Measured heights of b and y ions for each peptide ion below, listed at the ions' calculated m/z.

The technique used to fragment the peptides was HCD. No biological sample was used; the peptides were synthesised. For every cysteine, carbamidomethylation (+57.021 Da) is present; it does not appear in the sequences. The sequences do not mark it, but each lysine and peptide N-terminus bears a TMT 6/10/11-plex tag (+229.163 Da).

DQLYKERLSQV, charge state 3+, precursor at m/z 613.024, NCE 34
118.086  0.11 y_1
246.145  0.05 y_2
333.177  0.05 y_3
345.197  1.00 b_1
473.256  0.63 b_2
544.835  0.05 y_7++
553.834  0.74 b_5++
586.340  0.53 b_3
602.362  0.32 y_5
618.355  0.74 b_6++
626.367  0.37 y_8++
682.909  0.11 y_9++
696.406  0.05 b_7++
731.405  0.11 y_6
746.938  0.68 y_10++
749.403  0.11 b_4
796.464  0.11 b_9++

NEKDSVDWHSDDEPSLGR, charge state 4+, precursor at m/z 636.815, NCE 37
175.119  0.11 y_1
232.140  0.01 y_2
265.158  0.01 y_5++
344.213  0.01 b_1
432.257  0.02 y_4
473.274  0.14 b_4++
516.790  0.06 b_5++
523.940  0.03 b_9+++
529.309  0.23 y_5
552.951  0.03 b_10+++
556.752  0.07 y_10++
566.324  0.05 b_6++
591.293  0.04 b_11+++
623.838  1.00 b_7++
629.636  0.07 b_12+++
649.792  0.03 y_11++
658.352  0.13 y_6
672.650  0.03 b_13+++
716.877  0.12 b_8++
773.379  0.09 y_7
785.407  0.02 b_9++
888.406  0.09 y_8
975.438  0.26 y_9
1112.497  0.02 y_10
1246.668  0.02 b_7

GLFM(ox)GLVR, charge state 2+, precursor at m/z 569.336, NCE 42
175.119  1.00 y_1
274.187  0.07 y_2
287.192  0.23 b_1
400.276  0.41 b_2
444.293  0.17 y_4
547.344  0.34 b_3
694.380  0.05 b_4
751.401  0.18 b_5
864.485  0.05 b_6

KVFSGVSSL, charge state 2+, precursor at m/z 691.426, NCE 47
132.102  0.44 y_1
219.134  0.53 y_2
306.166  0.03 y_3
460.802  0.89 b_4++
489.313  1.00 b_5++
538.847  0.11 b_6++
582.363  0.03 b_7++
587.428  0.45 b_1
686.497  0.13 b_2
833.565  0.08 b_3
920.597  0.11 b_4
977.618  0.15 b_5
1076.687  0.01 b_6

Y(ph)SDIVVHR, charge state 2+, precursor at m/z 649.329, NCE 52
175.119  0.66 y_1
312.178  0.12 y_2
411.246  0.05 y_3
473.200  0.14 b_1
510.315  0.03 y_4
560.232  0.05 b_2
623.399  0.06 y_5
675.259  1.00 b_3
788.343  0.13 b_4
887.411  0.04 b_5

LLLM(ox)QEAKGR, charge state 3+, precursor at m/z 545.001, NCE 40
175.119  0.24 y_1
232.140  0.09 y_2
295.203  0.04 y_3++
330.721  0.46 y_4++
343.254  0.71 b_1
395.243  0.07 y_5++
456.338  1.00 b_2
459.272  0.19 y_6++
569.422  0.82 b_3
645.874  0.03 y_9++
660.435  0.11 y_4
701.431  0.01 b_8++
716.458  0.07 b_4
729.941  0.03 b_9++
789.478  0.09 y_5
917.537  0.12 y_6
973.559  0.01 b_6